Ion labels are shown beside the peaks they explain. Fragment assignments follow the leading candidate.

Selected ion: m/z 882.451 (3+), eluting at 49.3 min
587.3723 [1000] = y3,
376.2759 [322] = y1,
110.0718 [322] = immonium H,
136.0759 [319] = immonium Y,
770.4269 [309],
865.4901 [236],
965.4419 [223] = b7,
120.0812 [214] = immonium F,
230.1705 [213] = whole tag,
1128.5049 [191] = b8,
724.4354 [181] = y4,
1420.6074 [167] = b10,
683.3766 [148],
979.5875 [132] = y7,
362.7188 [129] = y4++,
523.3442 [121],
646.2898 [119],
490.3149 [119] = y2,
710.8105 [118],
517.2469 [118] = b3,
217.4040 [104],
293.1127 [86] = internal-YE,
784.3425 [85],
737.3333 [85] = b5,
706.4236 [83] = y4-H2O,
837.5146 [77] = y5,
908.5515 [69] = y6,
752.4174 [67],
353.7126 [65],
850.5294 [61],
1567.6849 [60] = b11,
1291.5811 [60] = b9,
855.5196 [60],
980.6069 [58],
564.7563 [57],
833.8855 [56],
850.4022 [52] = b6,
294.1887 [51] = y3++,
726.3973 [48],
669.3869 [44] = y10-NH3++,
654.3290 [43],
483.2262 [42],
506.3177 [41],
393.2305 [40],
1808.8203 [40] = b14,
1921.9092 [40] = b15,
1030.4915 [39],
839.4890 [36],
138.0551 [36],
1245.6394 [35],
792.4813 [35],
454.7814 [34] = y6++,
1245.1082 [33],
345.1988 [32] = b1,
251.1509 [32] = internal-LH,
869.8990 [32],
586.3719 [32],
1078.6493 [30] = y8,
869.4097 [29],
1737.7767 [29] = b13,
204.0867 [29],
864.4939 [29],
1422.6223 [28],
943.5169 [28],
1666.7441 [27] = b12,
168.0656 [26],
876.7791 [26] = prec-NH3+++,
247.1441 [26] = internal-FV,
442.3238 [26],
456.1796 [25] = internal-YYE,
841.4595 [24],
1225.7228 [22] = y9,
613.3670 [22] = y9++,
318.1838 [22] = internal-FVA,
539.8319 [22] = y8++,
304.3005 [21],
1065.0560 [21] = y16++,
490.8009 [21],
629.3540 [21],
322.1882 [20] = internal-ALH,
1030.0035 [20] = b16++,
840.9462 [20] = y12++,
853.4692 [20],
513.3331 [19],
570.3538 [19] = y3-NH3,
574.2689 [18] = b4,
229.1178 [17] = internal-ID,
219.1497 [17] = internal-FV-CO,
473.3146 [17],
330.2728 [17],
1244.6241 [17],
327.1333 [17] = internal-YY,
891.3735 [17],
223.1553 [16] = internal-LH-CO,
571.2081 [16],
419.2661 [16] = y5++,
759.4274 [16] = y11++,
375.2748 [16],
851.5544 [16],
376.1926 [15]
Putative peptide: (tmt)-DGDGYIDYYEFVAALHPNK(tmt) (99%)
Mods: a TMT 6/10/11-plex tag on the N-terminus and a TMT 6/10/11-plex tag on K19
Elemental formula: C117[13C]8H179N25[15N]2O36
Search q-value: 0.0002
Observed mass: 2644.331 Da
Order not shown by the fragments: G2-D3

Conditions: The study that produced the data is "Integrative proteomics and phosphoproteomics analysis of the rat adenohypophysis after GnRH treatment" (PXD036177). The sample was obtained from Rattus norvegicus. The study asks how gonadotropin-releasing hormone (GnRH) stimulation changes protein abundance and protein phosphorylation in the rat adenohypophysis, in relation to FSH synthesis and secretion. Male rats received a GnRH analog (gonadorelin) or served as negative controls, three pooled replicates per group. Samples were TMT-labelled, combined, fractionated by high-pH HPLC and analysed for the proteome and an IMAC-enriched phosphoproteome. Recorded for this sample: material: adenohypophysis; multiplexed conditions: negative control and GnRH (gonadorelin) treated. Protein digestion was performed with trypsin. For these measurements the instrument was Q Exactive HF and fragmentation was done by HCD.